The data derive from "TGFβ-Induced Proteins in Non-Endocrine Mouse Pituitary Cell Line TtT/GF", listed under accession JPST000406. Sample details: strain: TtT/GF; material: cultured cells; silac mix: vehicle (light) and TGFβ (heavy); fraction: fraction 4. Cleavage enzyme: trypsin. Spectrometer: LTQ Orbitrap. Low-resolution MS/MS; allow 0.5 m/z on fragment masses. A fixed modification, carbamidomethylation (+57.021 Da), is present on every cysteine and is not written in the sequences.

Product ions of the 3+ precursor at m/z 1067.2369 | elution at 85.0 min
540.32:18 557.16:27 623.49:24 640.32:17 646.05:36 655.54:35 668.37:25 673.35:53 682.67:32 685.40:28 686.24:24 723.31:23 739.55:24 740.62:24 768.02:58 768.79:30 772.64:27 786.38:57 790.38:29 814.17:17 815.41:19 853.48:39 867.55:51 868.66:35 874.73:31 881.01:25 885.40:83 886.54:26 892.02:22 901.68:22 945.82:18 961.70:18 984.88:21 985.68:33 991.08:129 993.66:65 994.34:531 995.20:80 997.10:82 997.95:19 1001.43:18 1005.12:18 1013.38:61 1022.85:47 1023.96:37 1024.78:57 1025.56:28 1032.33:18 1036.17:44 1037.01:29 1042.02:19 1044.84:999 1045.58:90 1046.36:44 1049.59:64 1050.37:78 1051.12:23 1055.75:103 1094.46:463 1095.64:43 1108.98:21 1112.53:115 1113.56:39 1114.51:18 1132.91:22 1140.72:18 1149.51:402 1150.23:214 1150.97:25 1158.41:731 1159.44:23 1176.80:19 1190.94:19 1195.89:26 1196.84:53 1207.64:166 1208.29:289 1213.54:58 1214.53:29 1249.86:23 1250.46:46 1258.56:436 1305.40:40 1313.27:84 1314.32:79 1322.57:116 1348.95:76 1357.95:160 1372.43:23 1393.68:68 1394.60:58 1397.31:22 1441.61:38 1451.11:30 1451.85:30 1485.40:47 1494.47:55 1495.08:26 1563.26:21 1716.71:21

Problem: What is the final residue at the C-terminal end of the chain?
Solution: Arginine, symbol R.

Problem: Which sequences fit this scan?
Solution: IVSGEAQTVQVTPENLQDFVGK(+6)PVFTVER(+6)
Confidence: 99%

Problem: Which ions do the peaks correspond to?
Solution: 1044.84 = y18²⁺, 1158.41 = y20²⁺, 994.34 = y17²⁺, 1094.46 = y19²⁺ or b11-H2O, 1258.56 = y22²⁺, 1207.64 = y21²⁺, 1357.95 = y24²⁺, 1322.57 = y23²⁺, 1112.53 = b11, 1313.27 = y23-H2O²⁺, 885.40 = b9, 1013.38 = b10, 786.38 = b8, 1494.47 = y27²⁺, 853.48 = y7, 1113.56 = b11 isotope, 685.40 = b7, 557.16 = b6, 886.54 = b9 isotope, 881.01 = y15²⁺

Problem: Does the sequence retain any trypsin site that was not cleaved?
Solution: No.